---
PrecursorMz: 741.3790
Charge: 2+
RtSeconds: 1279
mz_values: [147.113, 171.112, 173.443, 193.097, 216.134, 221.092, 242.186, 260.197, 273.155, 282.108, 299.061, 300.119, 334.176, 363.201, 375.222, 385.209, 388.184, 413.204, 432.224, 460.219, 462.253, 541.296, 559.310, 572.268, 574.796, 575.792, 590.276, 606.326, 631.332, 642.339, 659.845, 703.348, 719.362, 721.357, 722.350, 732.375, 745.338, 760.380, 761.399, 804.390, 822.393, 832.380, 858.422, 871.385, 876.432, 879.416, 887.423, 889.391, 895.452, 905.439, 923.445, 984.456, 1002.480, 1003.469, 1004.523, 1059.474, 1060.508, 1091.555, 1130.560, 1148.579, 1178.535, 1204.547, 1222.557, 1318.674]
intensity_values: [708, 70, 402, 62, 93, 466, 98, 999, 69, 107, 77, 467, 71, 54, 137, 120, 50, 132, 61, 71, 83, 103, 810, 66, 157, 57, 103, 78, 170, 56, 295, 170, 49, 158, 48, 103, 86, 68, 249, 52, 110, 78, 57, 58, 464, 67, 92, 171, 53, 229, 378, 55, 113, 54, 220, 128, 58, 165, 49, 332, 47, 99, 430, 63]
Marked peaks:
| m/z | ion |
|---|---|
| 147.11 | y1 |
| 260.20 | y2 |
| 375.22 | y3 |
| 462.25 | y4 |
| 559.31 | y5 |
| 761.40 | y7 |
| 876.43 | y8 |
| 1004.52 | y9 |
| 1091.56 | y10 |
| 1148.58 | y11 |
| 574.80 | y11^2 |
| 631.33 | y12^2 |
| 1318.67 | y13 |
| 659.85 | y13^2 |
| 221.09 | b2 |
| 334.18 | b3 |
| 606.33 | b6 |
| 721.36 | b7 |
| 822.39 | b8 |
| 923.45 | b9 |
| 1222.56 | b12 |
| 242.19 | y2-H2O |
| 541.30 | y5-H2O |
| 642.34 | y6-H2O |
| 858.42 | y8-H2O |
| 1130.56 | y11-H2O |
| 460.22 | b5-H2O |
| 703.35 | b7-H2O |
| 804.39 | b8-H2O |
| 905.44 | b9-H2O |
| 1002.48 | b10-H2O |
| 1003.47 | b10-NH3 |
| 1204.55 | b12-H2O |
| 193.10 | a2 |
| 895.45 | a9 |
| 732.38 | parent-H2O^2 |
| 171.11 | int. GL |
| 216.13 | int. SK |
| 273.16 | int. GSK |
| 282.11 | int. PSD-H2O |
| 300.12 | int. PSD |
| 388.18 | int. GSKD |
| 413.20 | int. PSDI |
Top candidate: YGLGSKDTTPSDIK
Estimated probability: 99%
Alternatives: none found
Modifications: none | Elemental formula: C64H104N16O24 | Theoretical neutral mass: 1480.7409 Da | Precursor mass error: +1.7 ppm | Intensity explained: 82% | Cleavages seen: 13 of 13 | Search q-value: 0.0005 | From protein: Pyruvate:ferredoxin oxidoreductase (pfo, Q183B6) | Position in protein: 362-375 | Taxon: Clostridioides difficile | Precursor neutral mass: 1480.743 Da

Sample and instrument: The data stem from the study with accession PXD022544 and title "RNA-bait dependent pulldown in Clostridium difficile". The sample comes from Clostridioides difficile 630. Conditions of this sample: strain: 630; material: cell lysate; extract: RNA-bait pull-down eluate (streptavidin beads). Proteolytic enzyme: trypsin. Acquisition: HCD on Orbitrap Fusion.